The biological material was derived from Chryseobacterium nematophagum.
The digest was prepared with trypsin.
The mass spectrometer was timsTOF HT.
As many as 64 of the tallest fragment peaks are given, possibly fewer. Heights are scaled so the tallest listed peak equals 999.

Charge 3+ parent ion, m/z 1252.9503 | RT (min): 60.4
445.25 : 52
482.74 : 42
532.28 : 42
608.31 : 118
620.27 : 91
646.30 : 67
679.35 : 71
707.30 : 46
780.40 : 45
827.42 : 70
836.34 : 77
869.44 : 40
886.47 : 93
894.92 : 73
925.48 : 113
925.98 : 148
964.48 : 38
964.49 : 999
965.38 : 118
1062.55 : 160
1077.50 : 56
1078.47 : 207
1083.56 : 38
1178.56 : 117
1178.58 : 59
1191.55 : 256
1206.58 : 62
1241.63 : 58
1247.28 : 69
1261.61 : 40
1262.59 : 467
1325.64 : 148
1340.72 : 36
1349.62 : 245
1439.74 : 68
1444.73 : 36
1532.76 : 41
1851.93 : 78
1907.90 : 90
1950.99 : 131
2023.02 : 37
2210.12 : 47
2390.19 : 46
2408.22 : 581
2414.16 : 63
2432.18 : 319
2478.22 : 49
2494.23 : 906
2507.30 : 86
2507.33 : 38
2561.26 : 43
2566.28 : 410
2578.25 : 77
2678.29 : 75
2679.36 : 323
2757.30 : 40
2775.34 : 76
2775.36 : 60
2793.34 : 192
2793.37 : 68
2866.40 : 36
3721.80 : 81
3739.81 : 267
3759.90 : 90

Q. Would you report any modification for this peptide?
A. Yes (deamidation on Q9).

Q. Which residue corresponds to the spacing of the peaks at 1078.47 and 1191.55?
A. With a residue mass of 113.08, leucine or isoleucine (L/I) matches the gap of 113.08.

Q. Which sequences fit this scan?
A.
1. NGTFEASEQ[+0.9840]ILASPTSTATPVTNLFDVPSTAYNGVR, 0.99

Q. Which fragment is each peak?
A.
445.25 y4
482.74 y9 2+
532.28 y10 2+
608.31 y5
620.27 b6
679.35 y6
707.30 b7
780.40 y7
827.42 y15 2+
836.34 b8
925.48 y17 2+
925.98 y17 2+ M+1
964.48 y9
965.38 b9
1078.47 b10
1178.58 y11
1191.55 b11
1247.28 prec-NH3 3+
1262.59 b12
1325.64 y12
1349.62 b13
1907.90 b19
1950.99 y18
2210.12 y21
2390.19 y23-H2O
2408.22 y23
2414.16 b24-H2O
2432.18 b24
2478.22 y24-NH3
2561.26 b25-H2O
2566.28 y25
2679.36 y26
2775.34 b27-H2O
2793.34 b27

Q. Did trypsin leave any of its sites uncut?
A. No, none.

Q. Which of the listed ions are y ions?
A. y4, y5, y6, y7, y9, y10, y11, y12, y15, y17, y18, y21, y23, y25 and y26.

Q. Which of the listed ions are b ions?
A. b6, b7, b8, b9, b10, b11, b12, b13, b19, b24 and b27.

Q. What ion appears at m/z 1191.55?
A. The peak at m/z 1191.55 belongs to b11, i.e. the first 11 residues (NGTFEASEQIL), charge 1+.